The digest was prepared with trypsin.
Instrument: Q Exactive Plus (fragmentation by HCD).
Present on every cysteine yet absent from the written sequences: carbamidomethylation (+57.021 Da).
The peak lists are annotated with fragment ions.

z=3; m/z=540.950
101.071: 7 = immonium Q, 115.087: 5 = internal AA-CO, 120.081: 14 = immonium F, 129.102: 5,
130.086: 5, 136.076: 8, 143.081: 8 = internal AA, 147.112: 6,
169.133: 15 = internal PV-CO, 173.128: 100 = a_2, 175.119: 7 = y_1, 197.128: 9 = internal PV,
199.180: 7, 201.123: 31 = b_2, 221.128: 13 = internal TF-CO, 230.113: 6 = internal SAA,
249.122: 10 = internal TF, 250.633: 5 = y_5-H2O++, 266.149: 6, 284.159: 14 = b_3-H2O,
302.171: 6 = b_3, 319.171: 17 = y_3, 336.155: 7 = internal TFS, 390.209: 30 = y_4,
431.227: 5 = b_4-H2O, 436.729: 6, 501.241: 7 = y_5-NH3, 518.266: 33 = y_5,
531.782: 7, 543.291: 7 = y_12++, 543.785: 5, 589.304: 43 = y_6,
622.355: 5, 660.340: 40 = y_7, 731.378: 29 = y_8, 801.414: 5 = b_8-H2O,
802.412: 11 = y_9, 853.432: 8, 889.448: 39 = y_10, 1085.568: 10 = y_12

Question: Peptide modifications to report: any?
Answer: Nope.

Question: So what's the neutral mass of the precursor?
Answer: The value is 1619.828 Da, the product of (m/z − 1.00728) and 3.

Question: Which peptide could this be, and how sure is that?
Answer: SITFSPVSAAAAQAGSR (confidence 0.99)

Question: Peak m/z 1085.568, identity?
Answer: The signal at m/z 1085.568 corresponds to y_12, namely the last 12 residues (PVSAAAAQAGSR), charge 1+.